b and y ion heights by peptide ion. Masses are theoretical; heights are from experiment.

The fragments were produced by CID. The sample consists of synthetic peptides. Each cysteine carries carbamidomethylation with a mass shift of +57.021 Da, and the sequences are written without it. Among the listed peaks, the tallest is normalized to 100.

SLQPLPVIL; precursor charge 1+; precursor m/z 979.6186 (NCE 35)
329.182	2 "b3"
441.307	46 "y4"
539.319	16 "b5"
636.372	2 "b6"
651.444	100 "y6"
735.440	37 "b7"
779.503	13 "y7"
848.524	94 "b8"

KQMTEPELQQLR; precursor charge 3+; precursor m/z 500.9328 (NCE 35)
175.119	4 "y1"
257.161	1 "b2"
272.664	6 "y4++"
288.203	14 "y2"
309.649	2 "b5++"
329.206	34 "y5++"
358.176	4 "b6++"
388.201	4 "b3"
416.262	32 "y3"
422.697	23 "b7++"
442.253	100 "y7++"
479.239	35 "b8++"
489.249	15 "b4"
543.268	22 "b9++"
544.320	64 "y4"
557.299	3 "y9++"
607.298	20 "b10++"
618.292	59 "b5"
622.819	2 "y10++"
657.404	25 "y5"
663.840	16 "b11++"
686.848	3 "y11++"
786.447	2 "y6"
844.387	25 "b7"
883.500	3 "y7"
957.471	5 "b8"

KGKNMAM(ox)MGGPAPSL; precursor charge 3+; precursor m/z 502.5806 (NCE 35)
219.134	1 "y2"
316.187	37 "y3"
387.224	3 "y4"
389.191	2 "b7++"
428.262	2 "b4"
484.277	5 "y5"
595.778	100 "b12++"
644.304	4 "b13++"
687.820	32 "b14++"
689.320	8 "y14++"

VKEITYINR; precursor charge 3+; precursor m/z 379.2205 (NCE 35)
175.119	2 "y1"
201.627	18 "y3++"
228.171	4 "b2"
283.158	71 "y4++"
286.176	32 "b5++"
289.162	60 "y2"
333.682	13 "y5++"
367.708	26 "b6++"
402.246	100 "y3"
424.250	11 "b7++"
454.745	3 "y7++"
470.297	7 "b4"
518.793	14 "y8++"
565.309	57 "y4"
571.345	31 "b5"
666.357	2 "y5"
734.408	20 "b6"

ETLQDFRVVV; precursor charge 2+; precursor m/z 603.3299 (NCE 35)
231.098	3 "b2"
344.182	3 "b3"
431.743	16 "y7++"
445.722	1 "b7++"
472.324	73 "y4"
488.285	37 "y8++"
538.809	2 "y9++"
587.267	8 "b5"
619.393	48 "y5"
734.336	100 "b6"
862.478	34 "y7"
975.562	13 "y8"

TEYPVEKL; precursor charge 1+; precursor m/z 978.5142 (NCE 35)
389.239	10 "y3"
394.161	4 "b3"
488.308	1 "y4"
491.214	5 "b4"
585.361	86 "y5"
590.282	9 "b5"
719.325	46 "b6"
748.424	100 "y6"
847.420	10 "b7"

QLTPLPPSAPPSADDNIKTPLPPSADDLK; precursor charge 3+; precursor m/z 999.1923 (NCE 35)
343.198	2 "b3"
553.334	4 "b5"
641.356	2 "y12++"
754.920	3 "y14++"
812.433	4 "y15++"
842.425	5 "y8"
869.947	2 "y16++"
905.509	4 "b9"
955.509	2 "y9"
972.507	2 "b19++"
1046.034	22 "y20++"
1052.562	5 "y10"
1081.552	3 "y21++"
1125.068	4 "y22++"
1153.610	4 "y11"
1173.595	8 "y23++"
1174.628	3 "b23++"
1222.121	100 "y24++"
1257.684	1 "b13"
1278.663	2 "y25++"
1281.705	1 "y12"
1311.177	1 "b26++"
1327.190	55 "y26++"
1368.690	2 "b27++"
1377.714	10 "y27++"

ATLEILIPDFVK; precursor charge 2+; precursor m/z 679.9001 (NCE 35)
393.250	2 "y3"
415.219	9 "b4"
416.252	2 "y7++"
508.277	2 "y4"
528.303	21 "b5"
593.858	7 "y10++"
605.329	100 "y5"
641.387	46 "b6"
718.413	72 "y6"
754.471	49 "b7"
831.497	53 "y7"
944.582	18 "y8"
1073.624	7 "y9"
1113.619	2 "b10"
1186.708	1 "y10"
1212.688	3 "b11"

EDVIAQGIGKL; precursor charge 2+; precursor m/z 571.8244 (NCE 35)
244.166	3 "y5++"
245.077	2 "b2"
260.197	10 "y2"
317.218	41 "y3"
343.713	3 "y7++"
344.145	5 "b3"
400.255	4 "y8++"
430.302	10 "y4"
449.790	8 "y9++"
457.229	27 "b4"
487.324	44 "y5"
506.277	100 "b10++"
507.303	36 "y10++"
528.266	77 "b5"
615.382	15 "y6"
656.325	47 "b6"
686.420	52 "y7"
713.346	11 "b7"
799.504	2 "y8"
826.430	72 "b8"
883.452	25 "b9"
898.572	4 "y9"
1011.547	16 "b10"
1013.599	2 "y10"